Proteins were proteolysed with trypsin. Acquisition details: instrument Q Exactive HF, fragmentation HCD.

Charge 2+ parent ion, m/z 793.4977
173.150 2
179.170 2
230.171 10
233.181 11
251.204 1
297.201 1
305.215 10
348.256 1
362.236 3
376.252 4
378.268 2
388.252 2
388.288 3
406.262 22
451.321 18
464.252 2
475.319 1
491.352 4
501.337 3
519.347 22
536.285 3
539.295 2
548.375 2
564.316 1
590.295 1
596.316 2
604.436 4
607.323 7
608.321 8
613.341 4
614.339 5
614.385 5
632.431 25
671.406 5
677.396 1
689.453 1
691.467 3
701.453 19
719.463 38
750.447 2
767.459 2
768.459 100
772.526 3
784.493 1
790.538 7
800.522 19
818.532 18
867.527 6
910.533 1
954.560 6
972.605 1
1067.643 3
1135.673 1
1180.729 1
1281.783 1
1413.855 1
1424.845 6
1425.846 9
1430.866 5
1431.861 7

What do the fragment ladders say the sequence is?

From precursor m/z 793.4977 and charge 2+, the neutral mass comes to 1584.981 Da.

From a start of water plus a proton (19.018), the y ions read from the C-terminal end:
y1 451.321: +432.303 = K(+304.21)
y2 614.385: +163.064 = Y
y3 671.406: +57.021 = G
y4 768.459: +97.053 = P
y5 867.527: +99.068 = V
y6 954.560: +87.033 = S
y7 1067.643: +113.083 = L/I
y8 1180.729: +113.086 = L/I
Last y ion to whole peptide (MH+): 405.26 = T with the terminal +304.21

b series, N-terminal residue first, counted from a proton (1.007):
b1 406.262: +405.255 = T with the terminal +304.21
b2 519.347: +113.085 = L/I
b3 632.431: +113.084 = L/I
b4 719.463: +87.032 = S
b5 818.532: +99.069 = V
b7 972.605: +154.073 = possibly G + P (order not shown)
b8 1135.673: +163.068 = Y
Going from the last b ion to the whole peptide (MH+ minus water): 432.30 = K(+304.21)

The peptide comes out as (+304.21)-TLLSVPGYK(+304.21), calculated mass 1584.974 Da. The masses do not tell L from I, so that choice is not read from the ladders.

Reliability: 99%
Peak identities: y4 (768.459), b4 (719.463), b3 (632.431), b2 (519.347), b1 (406.262), b5-18 (800.522), b4-18 (701.453), b5 (818.532), y1 (451.321), tag ion (305.215), a5 (790.538), y5 (867.527), y6 (954.560), y3 (671.406), y2 (614.385), a3 (604.436), a2 (491.352), a4 (691.467), b2-18 (501.337), y7 (1067.643), a1 (378.268), y4-18 (750.447), b7 (972.605), y8 (1180.729), b8 (1135.673), precursor-18^2 (784.493)